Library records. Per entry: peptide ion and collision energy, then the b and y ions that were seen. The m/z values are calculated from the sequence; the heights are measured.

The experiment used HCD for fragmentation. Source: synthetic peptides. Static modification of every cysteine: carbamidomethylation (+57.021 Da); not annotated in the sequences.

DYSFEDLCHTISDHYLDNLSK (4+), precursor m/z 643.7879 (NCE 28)
147.113[7] (y1);
234.145[7] (y2);
279.098[22] (b2);
366.130[6] (b3);
461.272[6] (y4);
495.256[7] (y8^2+);
552.770[1] (y9^2+);
568.267[3] (y14^3+);
576.299[4] (y5);
596.286[4] (y10^2+);
605.961[6] (y15^3+);
687.318[28] (y17^3+);
689.383[10] (y6);
703.352[7] (y12^2+);
736.341[36] (y18^3+);
765.351[100] (y19^3+);
771.881[10] (y13^2+);
851.896[12] (y14^2+);
908.438[8] (y15^2+);
965.952[12] (y16^2+);
989.505[1] (y8);
1030.473[18] (y17^2+)

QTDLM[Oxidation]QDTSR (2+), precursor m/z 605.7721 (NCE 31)
175.119[10] (y1);
230.114[16] (b2);
262.151[16] (y2);
345.140[5] (b3);
363.199[45] (y3);
377.163[18] (y6^2+);
433.705[14] (y7^2+);
458.225[3] (b4);
478.226[49] (y4);
491.219[1] (y8^2+);
541.743[5] (y9^2+);
605.260[5] (b5);
606.284[100] (y5);
753.320[82] (y6);
866.404[21] (y7);
981.431[46] (y8);
1082.478[12] (y9)

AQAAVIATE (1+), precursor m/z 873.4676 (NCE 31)
148.060[3] (y1);
200.103[41] (b2);
249.108[17] (y2);
271.140[69] (b3);
320.145[6] (y3);
342.177[100] (b4);
433.229[5] (y4);
441.246[82] (b5);
532.298[2] (y5);
554.330[24] (b6);
625.367[8] (b7);
726.414[2] (b8)

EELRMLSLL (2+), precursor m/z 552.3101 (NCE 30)
132.102[75] (y1);
245.186[40] (y2);
259.092[10] (b2);
332.218[5] (y3);
386.705[3] (b6^2+);
430.221[8] (b7^2+);
528.278[5] (b4);
659.318[6] (b5);
732.444[7] (y6);
772.402[30] (b6);
845.528[21] (y7);
859.434[100] (b7);
972.518[80] (b8);
974.570[2] (y8)

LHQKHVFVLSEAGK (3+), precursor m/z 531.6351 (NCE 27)
147.113[25] (y1);
204.134[25] (y2);
251.150[73] (b2);
275.171[31] (y3);
322.685[19] (b5^2+);
372.219[84] (b6^2+);
425.737[7] (y8^2+);
445.753[66] (b7^2+);
475.271[9] (y9^2+);
491.246[35] (y5);
495.288[48] (b8^2+);
543.801[34] (y10^2+);
551.830[27] (b9^2+);
595.346[8] (b10^2+);
604.330[76] (y6);
659.867[16] (b11^2+);
671.878[75] (y12^2+);
703.398[86] (y7);
743.431[8] (b6);
850.467[100] (y8);
949.535[20] (y9)

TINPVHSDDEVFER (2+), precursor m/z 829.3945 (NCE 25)
329.182[12] (b3);
665.307[100] (y11^2+);
722.329[100] (y12^2+);
996.427[25] (y8);
1133.486[38] (y9);
1329.607[25] (y11)

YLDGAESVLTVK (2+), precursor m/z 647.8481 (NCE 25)
147.113[3] (y1);
246.181[3] (y2);
277.155[36] (b2);
347.229[7] (y3);
392.182[13] (b3);
449.203[2] (b4);
460.313[5] (y4);
520.240[3] (b5);
559.381[2] (y5);
566.316[4] (y11^2+);
646.413[11] (y6);
649.283[2] (b6);
775.456[19] (y7);
846.493[7] (y8);
903.515[22] (y9);
1018.542[100] (y10);
1131.626[7] (y11)

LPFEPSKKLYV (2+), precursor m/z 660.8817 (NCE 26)
211.144[15] (b2);
281.150[19] (y2);
358.213[10] (b3);
487.255[29] (b4);
520.811[15] (b9^2+);
522.329[7] (y4);
555.813[17] (y9^2+);
602.342[57] (b10^2+);
604.340[100] (y10^2+);
834.508[55] (y7);
927.530[15] (b8);
963.551[13] (y8);
1040.614[22] (b9);
1110.619[28] (y9)

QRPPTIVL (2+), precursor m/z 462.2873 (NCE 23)
132.102[18] (y1);
231.170[28] (y2);
285.167[6] (b2);
290.664[2] (b5^2+);
347.206[22] (b6^2+);
382.220[1] (b3);
396.740[36] (b7^2+);
580.320[13] (b5);
639.408[8] (y6);
693.404[100] (b6);
792.473[31] (b7)

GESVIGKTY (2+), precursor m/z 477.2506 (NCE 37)
182.081[23] (y1);
187.071[100] (b2);
274.103[44] (b3);
283.129[38] (y2);
291.168[3] (y5^2+);
373.172[5] (b4);
411.224[25] (y3);
468.245[56] (y4);
581.329[36] (y5);
680.398[3] (y6);
767.430[4] (y7);
772.420[2] (b8)

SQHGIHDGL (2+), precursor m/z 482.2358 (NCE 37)
132.102[25] (y1);
189.123[22] (y2);
216.098[33] (b2);
262.135[2] (b5^2+);
330.664[25] (b6^2+);
353.157[21] (b3);
374.690[30] (y7^2+);
388.178[22] (b7^2+);
410.178[41] (b4);
416.688[7] (b8^2+);
441.209[100] (y4);
523.262[23] (b5);
554.293[12] (y5);
611.315[38] (y6);
660.321[4] (b6);
748.374[43] (y7)

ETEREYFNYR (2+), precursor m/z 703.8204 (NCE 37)
175.119[100] (y1);
231.098[21] (b2);
338.182[26] (y2);
452.225[26] (y3);
516.241[24] (b4);
524.254[33] (y7^2+);
588.775[10] (y8^2+);
599.294[59] (y4);
639.299[40] (y9^2+);
645.284[15] (b5);
762.357[76] (y5);
808.347[21] (b6);
891.400[84] (y6);
955.416[29] (b7);
1069.458[55] (b8);
1232.522[8] (b9)

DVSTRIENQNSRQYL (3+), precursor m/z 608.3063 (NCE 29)
132.102[7] (y1);
215.103[14] (b2);
295.165[2] (y2);
522.259[1] (b9^2+);
559.283[2] (b5);
579.325[2] (y4);
666.357[6] (y5);
700.847[4] (b12^2+);
710.868[2] (y11^2+);
761.392[8] (y12^2+);
764.877[8] (b13^2+);
780.400[11] (y6);
801.410[4] (b7);
804.908[100] (y13^2+);
846.408[8] (b14^2+);
915.453[3] (b8);
1022.501[1] (y8);
1043.512[1] (b9)

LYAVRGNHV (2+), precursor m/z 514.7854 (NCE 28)
118.086[7] (y1);
255.145[18] (y2);
277.155[32] (b2);
348.192[8] (b3);
376.712[16] (y7^2+);
426.210[5] (y4);
456.246[77] (b8^2+);
458.243[46] (y8^2+);
582.311[4] (y5);
681.379[17] (y6);
752.416[100] (y7);
774.426[51] (b7);
911.485[20] (b8);
915.480[37] (y8)